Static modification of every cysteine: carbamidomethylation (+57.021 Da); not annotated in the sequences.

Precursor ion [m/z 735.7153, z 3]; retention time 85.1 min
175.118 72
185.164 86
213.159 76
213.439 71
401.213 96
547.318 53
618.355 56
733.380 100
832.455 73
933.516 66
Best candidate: VLSDNWKGEATATVDATLASR
Chance of being right: 90%
Other possibilities: n/a
Calculated monoisotopic mass: 2204.1073 Da
Mass error: +7.6 ppm
Bond coverage: 6 of 20
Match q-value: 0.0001
Neutral mass: 2204.124 Da
Residues the ladder does not order: V1-L2, S3-T13, T17-S20
Fragment matches: 733.380: y7, 185.164: a2, 213.159: b2, 832.455: y8, 175.118: y1, 618.355: y6, 547.318: y5

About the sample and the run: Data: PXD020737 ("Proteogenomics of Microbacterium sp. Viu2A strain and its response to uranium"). Taxon: Microbacterium sp. Experimental condition: strain: Viu2A. Enzyme used for proteolysis: trypsin. The instrument used was Q Exactive HF.